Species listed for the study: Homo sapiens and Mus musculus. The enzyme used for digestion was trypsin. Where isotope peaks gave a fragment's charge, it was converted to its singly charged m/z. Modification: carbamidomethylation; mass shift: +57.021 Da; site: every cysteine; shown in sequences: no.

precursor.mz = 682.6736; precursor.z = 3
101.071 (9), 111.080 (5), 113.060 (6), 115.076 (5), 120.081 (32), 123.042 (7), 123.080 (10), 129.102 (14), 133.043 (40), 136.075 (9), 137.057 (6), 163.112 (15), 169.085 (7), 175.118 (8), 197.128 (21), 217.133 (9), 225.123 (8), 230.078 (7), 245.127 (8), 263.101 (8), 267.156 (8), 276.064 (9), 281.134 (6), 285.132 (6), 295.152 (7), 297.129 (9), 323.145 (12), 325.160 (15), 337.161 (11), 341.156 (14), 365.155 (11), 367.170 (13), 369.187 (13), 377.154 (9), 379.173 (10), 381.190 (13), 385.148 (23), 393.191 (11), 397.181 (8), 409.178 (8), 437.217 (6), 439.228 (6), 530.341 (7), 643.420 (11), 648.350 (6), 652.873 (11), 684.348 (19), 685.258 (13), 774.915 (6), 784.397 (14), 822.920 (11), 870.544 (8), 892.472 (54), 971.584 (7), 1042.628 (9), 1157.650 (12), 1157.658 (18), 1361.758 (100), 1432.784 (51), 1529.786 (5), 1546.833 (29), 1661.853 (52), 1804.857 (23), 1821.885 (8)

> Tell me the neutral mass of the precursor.
Evaluating 3 × (m/z − 1.00728) gives 2044.999 Da.

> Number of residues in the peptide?
Its length is 18 residues.

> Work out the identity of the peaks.
y1: 175.118
y4: 530.341
y5: 643.420
y7: 870.544
y8: 971.584
y9: 1042.628
y10: 1157.658
y11(2+): 652.873
y12: 1361.758
y13: 1432.784
y14: 1546.833
y15: 1661.853
y16: 1821.885
b2: 225.123
b3: 385.148
b6: 685.258
y14-NH3: 1529.786
y15-NH3(2+): 822.920
y16-NH3: 1804.857
a2: 197.128
DN internal: 230.078
FD internal: 263.101
CD internal: 276.064
Imm-Q: 101.071
Imm-F: 120.081
Imm-C(cam): 133.043

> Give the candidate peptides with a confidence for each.
(-17.03)-QLCDNAGFDATNILNKLR
Assignment confidence: firm

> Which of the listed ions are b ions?
b2, b3 and b6.

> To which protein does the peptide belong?
T-complex protein 1 subunit eta (CCT7, Q99832, Homo sapiens), residues 448 to 465 (shared; other genes: 1).

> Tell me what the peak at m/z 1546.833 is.
Identity of m/z 1546.833: y14 - the last 14 residues (NAGFDATNILNKLR), charge 1+.